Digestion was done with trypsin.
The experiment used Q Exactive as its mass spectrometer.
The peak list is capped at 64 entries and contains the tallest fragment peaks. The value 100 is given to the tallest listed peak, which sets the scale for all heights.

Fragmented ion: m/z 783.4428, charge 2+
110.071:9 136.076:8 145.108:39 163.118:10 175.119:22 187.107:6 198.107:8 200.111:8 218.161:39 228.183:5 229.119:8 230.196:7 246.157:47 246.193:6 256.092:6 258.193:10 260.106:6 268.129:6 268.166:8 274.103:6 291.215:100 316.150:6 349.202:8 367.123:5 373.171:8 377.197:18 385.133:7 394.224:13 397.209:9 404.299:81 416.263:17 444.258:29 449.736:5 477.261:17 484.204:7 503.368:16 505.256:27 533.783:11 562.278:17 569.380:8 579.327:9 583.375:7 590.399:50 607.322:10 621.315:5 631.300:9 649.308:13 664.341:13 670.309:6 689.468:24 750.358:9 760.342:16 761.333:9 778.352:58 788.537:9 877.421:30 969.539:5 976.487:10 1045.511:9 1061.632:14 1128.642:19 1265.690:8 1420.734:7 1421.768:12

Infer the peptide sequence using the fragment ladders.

Neutral precursor mass: 1564.871 Da, from m/z 783.4428 at charge 2+.

y-ion series, C-terminus onward, starting at 19.018 (water plus a proton):
y1 291.215: +272.197 = K(+144.10)
y2 404.299: +113.084 = L/I
y3 503.368: +99.069 = V
y4 590.399: +87.031 = S
y5 689.468: +99.069 = V
y6 788.537: +99.069 = V
y 1061.632: +273.095 = a mass that would fit C(+57.02) + L/I, or S + W
Mass difference, last y ion to MH+: 504.25 = a gap (residues unknown)

b series, reading in from the N-terminus, initial value a proton (1.007):
b1 246.157: +245.150 = T with the terminal +144.10
b2 377.197: +131.040 = M
b3 505.256: +128.059 = Q
b4 562.278: +57.022 = G
b5 649.308: +87.030 = S
b6 778.352: +129.044 = E
b7 877.421: +99.069 = V
b8 976.487: +99.066 = V

Record: peptide [iTRAQ4plex]-TMQGSEVVSVLK[iTRAQ4plex], matched; mass 1564.874 Da, calculated. Caveat: nothing in these steps tells L from I.

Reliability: confident
Annotation: 291.22 y1, 404.30 y2, 778.35 b6, 590.40 y4, 246.16 b1, 145.11 intact tag, 218.16 a1, 877.42 b7, 505.26 b3, 689.47 y5, 377.20 b2, 562.28 b4, 477.26 a3, 760.34 b6-H2O, 503.37 y3, 1061.63 y9, 649.31 b5, 976.49 b8, 750.36 a6, 788.54 y6, 1045.51 b9-H2O, 761.33 b6-NH3, 631.30 b5-H2O, 349.20 a2, 229.12 int(EV), 373.17 int(GSEV), 316.15 int(SEV), 274.10 int(GSE), 260.11 int(MQ), 187.11 int(VS), 256.09 int(GSE-H2O), 621.32 a5